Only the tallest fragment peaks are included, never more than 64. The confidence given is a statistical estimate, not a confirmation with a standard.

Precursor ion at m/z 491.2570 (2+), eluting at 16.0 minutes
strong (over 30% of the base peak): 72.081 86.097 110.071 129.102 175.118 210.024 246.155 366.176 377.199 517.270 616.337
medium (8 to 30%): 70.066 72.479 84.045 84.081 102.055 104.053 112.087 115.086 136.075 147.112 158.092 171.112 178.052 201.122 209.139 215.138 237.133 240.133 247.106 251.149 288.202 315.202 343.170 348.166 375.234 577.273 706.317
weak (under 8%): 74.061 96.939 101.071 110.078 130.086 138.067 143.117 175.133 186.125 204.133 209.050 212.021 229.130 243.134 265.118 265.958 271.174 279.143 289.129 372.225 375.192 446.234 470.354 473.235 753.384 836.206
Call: DLHVAAEAR (99%)
Modifications: none | Chemical formula: C41H68N14O14 | Calculated mass: 980.5039 Da | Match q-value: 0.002 | Organism: Nitrospira moscoviensis | Residues the ladder does not order: D1-L2
Ion assignments: Imm-V at 72.081 | Imm-E-H2O at 84.045 | Imm-L/I at 86.097 | Imm-E at 102.055 | Imm-H at 110.071 | Imm-R-NH3 at 112.087 | int VA-CO at 143.117 | y1-NH3+ at 158.092 | int VA at 171.112 | y1+ at 175.118 | a2+ at 201.122 | int HV-CO at 209.139 | y2-NH3+ at 229.130 | int HV at 237.133 | y2+ at 246.155 | int LH at 251.149 | b3-H2O+ at 348.166 | b3+ at 366.176 | y3+ at 375.192 | y7++ at 377.199 | y4+ at 446.234 | y5+ at 517.270 | y6+ at 616.337

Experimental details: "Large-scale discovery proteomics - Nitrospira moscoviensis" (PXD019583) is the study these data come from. The sample was prepared from Nitrospira moscoviensis. Conditions of this sample: run type: fraction series; strain: M-1; genome: NZ_CP011801.1; material: cells; medium: NOB mineral salts medium with nitrite; setting: membrane bioreactor, steady state; extract: soluble protein fraction, high pH reversed-phase fractionated; fraction: high pH fraction 1. Protein cleavage by trypsin. Data acquired on Q Exactive.